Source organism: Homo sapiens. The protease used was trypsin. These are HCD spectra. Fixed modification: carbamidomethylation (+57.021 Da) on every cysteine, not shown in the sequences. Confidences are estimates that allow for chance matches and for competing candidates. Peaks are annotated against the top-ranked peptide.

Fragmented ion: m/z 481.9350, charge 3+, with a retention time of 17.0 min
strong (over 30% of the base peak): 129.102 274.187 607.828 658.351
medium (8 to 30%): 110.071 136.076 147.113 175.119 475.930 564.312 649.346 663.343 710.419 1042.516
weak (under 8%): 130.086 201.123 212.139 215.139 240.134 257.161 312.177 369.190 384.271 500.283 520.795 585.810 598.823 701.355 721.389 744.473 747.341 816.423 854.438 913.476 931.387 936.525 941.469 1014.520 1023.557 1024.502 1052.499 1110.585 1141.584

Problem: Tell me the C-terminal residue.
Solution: Arginine, written R.

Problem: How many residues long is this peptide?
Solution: Residues: 13.

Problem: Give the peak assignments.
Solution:
* 175.119 = y1
* 212.139 = b2-H2O
* 257.161 = y2-NH3
* 274.187 = y2
* 475.930 = precursor-H2O+++
* 500.283 = y4
* 520.795 = y9++
* 564.312 = y10++
* 585.810 = b11++
* 598.823 = y11-H2O++
* 607.828 = y11++
* 649.346 = y12-H2O++
* 658.351 = y12++
* 710.419 = y6
* 936.525 = y8-NH3
* 1023.557 = b10-H2O
* 1110.585 = y10-NH3

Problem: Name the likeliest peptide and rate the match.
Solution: KTSSSSRPLPEVR, very high

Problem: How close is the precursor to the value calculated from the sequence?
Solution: From the calculated m/z, 481.9353, an error of -0.7 ppm follows.

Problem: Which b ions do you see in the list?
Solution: b11.

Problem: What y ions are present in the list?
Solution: y1, y2, y4, y6, y9, y10, y11 and y12.